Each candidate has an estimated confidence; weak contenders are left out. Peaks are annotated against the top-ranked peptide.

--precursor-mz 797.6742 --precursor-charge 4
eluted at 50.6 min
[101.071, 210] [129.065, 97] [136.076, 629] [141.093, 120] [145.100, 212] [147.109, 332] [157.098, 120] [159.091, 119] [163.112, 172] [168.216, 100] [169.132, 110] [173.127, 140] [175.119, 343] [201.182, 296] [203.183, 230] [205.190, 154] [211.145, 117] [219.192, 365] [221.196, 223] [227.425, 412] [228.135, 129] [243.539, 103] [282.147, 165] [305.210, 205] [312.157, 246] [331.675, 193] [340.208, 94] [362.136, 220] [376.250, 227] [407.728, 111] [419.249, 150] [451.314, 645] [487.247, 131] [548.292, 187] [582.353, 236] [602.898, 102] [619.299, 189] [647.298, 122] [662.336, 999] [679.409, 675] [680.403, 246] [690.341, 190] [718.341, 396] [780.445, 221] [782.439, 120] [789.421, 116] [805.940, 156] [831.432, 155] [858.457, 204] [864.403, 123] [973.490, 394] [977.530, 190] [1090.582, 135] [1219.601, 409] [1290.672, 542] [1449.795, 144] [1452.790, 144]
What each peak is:
ion	m/z
y1 +K[+304.2054]	451.314
y2 +M	582.353
y3 +P	679.409
y3²⁺	340.208
y4 +T	780.445
y12²⁺	805.940
b1 +[+304.2054]-N	419.249
b2 +E	548.292
b3 +N	662.336
b5 +PV	858.457
b6 +D	973.490
b8-H2O	1219.601
internal PPSTTY	647.298
Imm-Q	101.071
Imm-Y	136.076
whole tag	305.210
Putative peptide: [+304.2054]-NENPVDYTVQIPPSTTYAITPMK[+304.2054]
How sure: probable, 90%
Mods: an iTRAQ 8-plex tag on the N-terminus and an iTRAQ 8-plex tag on K23
Formula: C129[13C]14H227N33[15N]2O44S
Calculated monoisotopic mass: 3186.6732 Da
Intensity explained: 41%
Bond coverage: 10 of 22
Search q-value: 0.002

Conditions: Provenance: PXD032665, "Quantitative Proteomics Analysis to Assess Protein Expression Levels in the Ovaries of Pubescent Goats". Source organism: Capra hircus. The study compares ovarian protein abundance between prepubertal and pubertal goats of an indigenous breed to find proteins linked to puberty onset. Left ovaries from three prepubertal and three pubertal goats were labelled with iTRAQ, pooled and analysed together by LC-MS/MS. The sample: strain: Anhui white goat; material: ovary; itraq mix: prepubertal and pubertal ovaries. Digestion of the proteins employed trypsin. What were the spectra measured on? Q Exactive HF.